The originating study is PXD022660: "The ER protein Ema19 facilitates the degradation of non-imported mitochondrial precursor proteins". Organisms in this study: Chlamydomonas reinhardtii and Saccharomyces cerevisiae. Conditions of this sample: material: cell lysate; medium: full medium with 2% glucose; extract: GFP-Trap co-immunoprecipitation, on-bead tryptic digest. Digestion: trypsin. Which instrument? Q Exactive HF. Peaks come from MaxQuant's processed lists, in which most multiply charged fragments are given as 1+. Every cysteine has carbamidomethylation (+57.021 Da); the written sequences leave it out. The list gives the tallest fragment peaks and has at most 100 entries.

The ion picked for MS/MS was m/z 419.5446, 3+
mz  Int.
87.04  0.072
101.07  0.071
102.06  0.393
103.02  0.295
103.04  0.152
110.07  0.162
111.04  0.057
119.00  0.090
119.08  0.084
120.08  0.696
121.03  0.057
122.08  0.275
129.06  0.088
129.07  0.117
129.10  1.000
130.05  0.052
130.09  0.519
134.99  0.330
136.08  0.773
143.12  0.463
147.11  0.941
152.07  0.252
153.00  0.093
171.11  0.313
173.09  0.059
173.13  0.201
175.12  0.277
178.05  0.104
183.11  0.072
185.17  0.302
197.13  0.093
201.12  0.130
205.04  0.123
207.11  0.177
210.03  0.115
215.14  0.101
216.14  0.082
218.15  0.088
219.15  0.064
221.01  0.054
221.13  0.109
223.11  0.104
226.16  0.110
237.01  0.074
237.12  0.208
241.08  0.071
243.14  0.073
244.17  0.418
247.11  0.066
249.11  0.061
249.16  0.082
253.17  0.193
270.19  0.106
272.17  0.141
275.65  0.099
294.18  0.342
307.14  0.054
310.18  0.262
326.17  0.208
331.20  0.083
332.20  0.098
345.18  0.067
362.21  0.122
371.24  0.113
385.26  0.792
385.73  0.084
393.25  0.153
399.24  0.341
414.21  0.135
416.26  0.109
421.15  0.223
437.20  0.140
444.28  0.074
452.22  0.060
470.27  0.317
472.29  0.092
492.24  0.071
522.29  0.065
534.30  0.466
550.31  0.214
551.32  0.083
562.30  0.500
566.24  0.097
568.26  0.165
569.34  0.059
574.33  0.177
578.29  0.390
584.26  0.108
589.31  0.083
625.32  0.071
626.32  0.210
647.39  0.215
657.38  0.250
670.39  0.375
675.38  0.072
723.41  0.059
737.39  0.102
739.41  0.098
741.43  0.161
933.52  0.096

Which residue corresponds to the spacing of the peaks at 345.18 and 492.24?
Peak-to-peak difference 147.06; matches phenylalanine (F), residue mass 147.07.

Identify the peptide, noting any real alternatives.
SKEFNEEVFK - 99%

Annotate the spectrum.
y1	147.11
y2	294.18
y3	393.25
y3^2+	197.13
y4	522.29
y5^2+	326.17
b2	216.14
b3	345.18
b3^2+	173.09
b4	492.24
y1-18	129.10
y1-17	130.09
Imm-E	102.06
Imm-F	120.08

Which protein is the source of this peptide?
Protein translocation protein SEC63 (SEC63, P14906, Saccharomyces cerevisiae), residues 51 to 60.